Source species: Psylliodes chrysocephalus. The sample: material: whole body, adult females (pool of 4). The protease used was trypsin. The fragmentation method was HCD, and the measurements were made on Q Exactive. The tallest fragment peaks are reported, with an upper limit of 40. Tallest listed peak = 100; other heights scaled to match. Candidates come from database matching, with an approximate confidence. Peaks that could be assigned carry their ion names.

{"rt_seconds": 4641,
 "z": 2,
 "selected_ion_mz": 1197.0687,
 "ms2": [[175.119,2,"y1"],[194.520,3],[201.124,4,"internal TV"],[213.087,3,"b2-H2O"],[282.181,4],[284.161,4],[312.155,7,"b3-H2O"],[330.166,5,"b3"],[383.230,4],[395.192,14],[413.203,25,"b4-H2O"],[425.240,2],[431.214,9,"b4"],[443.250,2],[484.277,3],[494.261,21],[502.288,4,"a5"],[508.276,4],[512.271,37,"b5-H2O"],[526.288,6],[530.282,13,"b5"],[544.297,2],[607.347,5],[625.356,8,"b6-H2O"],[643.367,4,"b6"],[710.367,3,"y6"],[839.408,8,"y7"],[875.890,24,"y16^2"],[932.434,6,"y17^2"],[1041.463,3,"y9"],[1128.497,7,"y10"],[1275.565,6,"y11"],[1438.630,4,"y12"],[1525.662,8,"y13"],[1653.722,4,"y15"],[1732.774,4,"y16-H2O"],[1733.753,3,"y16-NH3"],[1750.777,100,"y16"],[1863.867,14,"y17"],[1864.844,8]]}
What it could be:
1. ETVTVIPGASYFSSDESFGMIR (confident)
Modified residues: none
Monoisotopic mass: 2392.1257 Da
Mass error: -1.2 ppm
Explained intensity: 79%
Backbone bonds with an ion: 13 of 21
Protein match: Succinyl-CoA:3-ketoacid-coenzyme A transferase (PSYICH_LOCUS3813, A0A9P0G913)
Organism: Psylliodes chrysocephalus
Observed mass: 2392.123 Da